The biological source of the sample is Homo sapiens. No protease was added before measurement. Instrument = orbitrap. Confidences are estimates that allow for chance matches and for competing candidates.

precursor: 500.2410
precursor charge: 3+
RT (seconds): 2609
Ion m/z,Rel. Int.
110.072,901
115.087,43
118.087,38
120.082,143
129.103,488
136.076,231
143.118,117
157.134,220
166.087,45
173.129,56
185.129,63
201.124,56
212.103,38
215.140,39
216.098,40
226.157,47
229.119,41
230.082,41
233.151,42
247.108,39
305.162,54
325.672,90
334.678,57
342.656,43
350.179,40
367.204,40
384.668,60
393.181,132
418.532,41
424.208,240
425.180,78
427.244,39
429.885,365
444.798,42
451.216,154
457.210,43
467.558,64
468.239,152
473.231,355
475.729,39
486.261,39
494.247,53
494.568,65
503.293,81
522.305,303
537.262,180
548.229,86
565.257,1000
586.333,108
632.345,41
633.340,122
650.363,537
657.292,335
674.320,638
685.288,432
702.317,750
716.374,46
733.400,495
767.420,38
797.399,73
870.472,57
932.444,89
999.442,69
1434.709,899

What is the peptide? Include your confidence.
RYMNHM(ox)QSLRF
Assignment confidence: 0.99

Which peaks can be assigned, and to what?
immonium H = 110.072, immonium F = 120.082, immonium Y = 136.076, y1 = 166.087, internal-SL-CO = 173.129, internal-SL = 201.124, internal-QS = 216.098, y2-NH3 = 305.162, b5-H2O^2 = 342.656, b6^2 = 425.180, b3 = 451.216, prec-NH3^3 = 494.568, y4 = 522.305, a4 = 537.262, b4-NH3 = 548.229, b4 = 565.257, y5-NH3 = 633.340, y5 = 650.363, a5 = 674.320, b5-NH3 = 685.288, b5 = 702.317, y6-CH4SO = 733.400, y6 = 797.399